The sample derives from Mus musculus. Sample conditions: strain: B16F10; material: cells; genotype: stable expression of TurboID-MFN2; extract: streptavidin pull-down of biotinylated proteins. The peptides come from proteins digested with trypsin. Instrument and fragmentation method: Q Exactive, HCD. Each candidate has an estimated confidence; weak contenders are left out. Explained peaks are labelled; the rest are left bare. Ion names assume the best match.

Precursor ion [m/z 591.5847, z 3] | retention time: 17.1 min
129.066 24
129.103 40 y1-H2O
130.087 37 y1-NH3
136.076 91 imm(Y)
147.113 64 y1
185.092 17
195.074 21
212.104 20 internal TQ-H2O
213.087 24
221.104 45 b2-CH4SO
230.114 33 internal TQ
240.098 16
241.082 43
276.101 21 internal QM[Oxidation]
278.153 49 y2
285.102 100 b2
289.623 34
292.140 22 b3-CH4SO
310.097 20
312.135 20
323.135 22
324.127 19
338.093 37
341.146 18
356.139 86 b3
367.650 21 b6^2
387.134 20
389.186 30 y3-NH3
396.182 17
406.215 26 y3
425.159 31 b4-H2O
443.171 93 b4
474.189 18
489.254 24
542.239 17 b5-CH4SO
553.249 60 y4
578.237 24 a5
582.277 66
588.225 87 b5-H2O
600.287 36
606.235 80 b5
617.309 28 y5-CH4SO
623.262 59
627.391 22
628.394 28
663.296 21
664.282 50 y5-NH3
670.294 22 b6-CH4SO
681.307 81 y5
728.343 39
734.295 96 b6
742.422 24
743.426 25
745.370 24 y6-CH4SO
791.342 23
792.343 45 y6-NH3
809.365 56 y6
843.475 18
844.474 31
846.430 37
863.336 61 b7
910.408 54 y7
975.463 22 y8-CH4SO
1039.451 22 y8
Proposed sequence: M[Oxidation]HASYQETQQM[Oxidation]QMK [high, 99%]
Error: -0.3 ppm
Explained intensity: 66%
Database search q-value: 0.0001
Organism: Mus musculus
Observed mass: 1771.732 Da
Residues the ladder does not order: M1-H2